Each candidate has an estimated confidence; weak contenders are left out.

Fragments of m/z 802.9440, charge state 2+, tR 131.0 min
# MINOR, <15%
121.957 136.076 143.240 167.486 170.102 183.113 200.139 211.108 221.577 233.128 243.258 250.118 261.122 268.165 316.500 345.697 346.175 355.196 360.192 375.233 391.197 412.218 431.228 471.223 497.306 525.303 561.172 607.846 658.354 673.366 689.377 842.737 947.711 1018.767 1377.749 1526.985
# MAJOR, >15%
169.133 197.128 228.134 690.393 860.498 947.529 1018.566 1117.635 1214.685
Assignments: {"375.233": "y(3)", "690.393": "y(6)", "860.498": "y(8)", "947.529": "y(9)", "1018.566": "y(10)", "1117.635": "y(11)", "1214.685": "y(12)", "607.846": "y(12)^2+", "1377.749": "y(13)", "689.377": "y(13)^2+", "228.134": "b(2)", "391.197": "b(3)", "658.354": "b(6)", "673.366": "y(6)-NH3", "211.108": "b(2)-NH3", "471.223": "b(4)-NH3", "200.139": "a(2)", "169.133": "int. PV-CO", "197.128": "int. PV", "233.128": "int. YP-CO", "261.122": "int. YP", "268.165": "int. PVA", "355.196": "int. PVAS", "360.192": "int. YPV", "412.218": "int. PVASG", "431.228": "int. YPVA", "525.303": "int. PVASGI", "136.076": "imm. Y"}
Possible peptides: {"LNYPVASGIPAFISR": "near certain, 99%"}
Error: +0.8 ppm | Matched intensity: 91% | Backbone bonds with an ion: 8 of 14 | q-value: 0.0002

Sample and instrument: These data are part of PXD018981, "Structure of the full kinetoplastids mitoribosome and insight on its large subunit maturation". Organisms in this study: Leishmania tarentolae and Trypanosoma cruzi cruzi. Enzyme used for proteolysis: trypsin. Which instrument? Q Exactive.